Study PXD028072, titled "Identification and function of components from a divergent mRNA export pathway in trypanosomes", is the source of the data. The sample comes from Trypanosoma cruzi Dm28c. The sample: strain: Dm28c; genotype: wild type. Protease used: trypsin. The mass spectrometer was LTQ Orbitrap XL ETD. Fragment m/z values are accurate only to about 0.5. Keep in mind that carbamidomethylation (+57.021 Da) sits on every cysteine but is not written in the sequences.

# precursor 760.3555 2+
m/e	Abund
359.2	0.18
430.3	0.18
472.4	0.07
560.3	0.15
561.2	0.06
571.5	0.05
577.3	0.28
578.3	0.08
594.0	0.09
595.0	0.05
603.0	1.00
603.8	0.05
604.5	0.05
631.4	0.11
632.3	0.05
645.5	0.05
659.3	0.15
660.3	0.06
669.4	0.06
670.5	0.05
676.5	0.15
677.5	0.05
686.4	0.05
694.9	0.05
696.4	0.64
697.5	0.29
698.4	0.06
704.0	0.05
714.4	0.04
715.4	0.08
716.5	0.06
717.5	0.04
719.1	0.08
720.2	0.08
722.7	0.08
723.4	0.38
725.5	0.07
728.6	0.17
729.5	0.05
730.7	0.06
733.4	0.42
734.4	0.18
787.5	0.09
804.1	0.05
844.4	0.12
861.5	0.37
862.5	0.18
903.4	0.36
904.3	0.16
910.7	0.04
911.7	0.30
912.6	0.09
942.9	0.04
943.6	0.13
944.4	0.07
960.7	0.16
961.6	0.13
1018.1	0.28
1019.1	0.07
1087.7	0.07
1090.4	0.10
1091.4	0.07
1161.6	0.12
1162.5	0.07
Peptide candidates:
* (pyro)-QGFPM(ox)VQGVM(ox)APSR 0.99
Formula: C65H102N18O20S2
Calculated mass: 1518.6959 Da
Mass error: +0.3 ppm
Intensity explained: 51%
Protein match: 40S ribosomal protein S6 (TCDM_07959, V5B8X2)
Precursor neutral mass: 1518.696 Da
Order taken from the database: Q1-F3, P4-M5, P12-R14
Peak annotations: 359.2 -> y3, 430.3 -> y4, 577.3 -> y5, 676.5 -> y6, 733.4 -> y7, 861.5 -> y8, 960.7 -> y9, 603.0 -> y11^2+, 560.3 -> b5, 659.3 -> b6, 787.5 -> b7, 844.4 -> b8, 1090.4 -> b10, 1161.6 -> b11, 715.4 -> y7-H2O, 594.0 -> y11-H2O^2+, 631.4 -> a6, 943.6 -> b9 or y9-NH3, 561.2 -> b5 isotope, 578.3 -> y5 isotope, 660.3 -> b6 isotope, 677.5 -> y6 isotope, 734.4 -> y7 isotope, 862.5 -> y8 isotope, 1091.4 -> b10 isotope, 1162.5 -> b11 isotope